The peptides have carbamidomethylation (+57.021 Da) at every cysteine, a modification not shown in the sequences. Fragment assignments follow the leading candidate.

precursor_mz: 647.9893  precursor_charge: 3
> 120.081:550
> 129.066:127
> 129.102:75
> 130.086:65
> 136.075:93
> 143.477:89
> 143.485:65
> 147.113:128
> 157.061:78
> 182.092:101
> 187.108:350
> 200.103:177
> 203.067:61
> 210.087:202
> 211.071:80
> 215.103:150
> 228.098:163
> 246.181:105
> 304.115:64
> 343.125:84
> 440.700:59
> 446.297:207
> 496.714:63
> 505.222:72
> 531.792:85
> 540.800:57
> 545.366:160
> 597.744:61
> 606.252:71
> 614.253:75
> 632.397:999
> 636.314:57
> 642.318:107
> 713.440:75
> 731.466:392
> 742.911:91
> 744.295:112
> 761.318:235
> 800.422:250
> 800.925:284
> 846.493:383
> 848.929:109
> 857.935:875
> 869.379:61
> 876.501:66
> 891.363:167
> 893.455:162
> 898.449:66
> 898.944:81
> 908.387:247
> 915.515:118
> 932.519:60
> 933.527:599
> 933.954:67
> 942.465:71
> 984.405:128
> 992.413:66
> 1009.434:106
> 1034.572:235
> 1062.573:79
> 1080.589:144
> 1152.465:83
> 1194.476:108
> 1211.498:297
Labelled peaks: 632.397 [y_6] | 857.935 [y_15++] | 933.527 [y_9] | 120.081 [immonium F] | 731.466 [y_7] | 846.493 [y_8] | 187.108 [internal VS] | 1211.498 [b_10] | 800.925 [y_14++ iso1] | 800.422 [y_14++] | 908.387 [b_7] | 1034.572 [y_10] | 761.318 [b_6] | 446.297 [y_4] | 210.087 [b_2-H2O] | 200.103 [a_2] | 891.363 [b_7-NH3] | 228.098 [b_2] | 893.455 [y_16++] | 545.366 [y_5] | 215.103 [internal DV] | 147.113 [y_1] | 129.066 [a_1] | 915.515 [y_9-H2O] | 744.295 [b_6-NH3] | 848.929 [y_15-H2O++] | 1194.476 [b_10-NH3] | 642.318 [p-NH3+++] | 1009.434 [b_8] | 246.181 [y_2] | 742.911 [y_13++] | 343.125 [b_3] | 211.071 [b_2-NH3] | 157.061 [b_1] | 129.102 [y_1-H2O] | 614.253 [b_5] | 505.222 [b_8++] | 606.252 [b_10++] | 992.413 [b_8-NH3] | 130.086 [y_1-NH3] | 304.115 [internal TSD] | 597.744 [b_10-NH3++] | 203.067 [internal SD]
Top hit: [Acetyl]-NADDRFFTSDVSVSLVK, 60%
Neutral mass: 1940.946 Da

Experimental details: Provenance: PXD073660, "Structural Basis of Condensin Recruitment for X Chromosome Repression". The sample was obtained from Caenorhabditis elegans. Sample details: treatment: BS3 cross-linking; dose: 0.5 mM BS3; extract: in-gel trypsin digest of cross-linked bands. Digested with trypsin. The measurements were made on Orbitrap Ascend.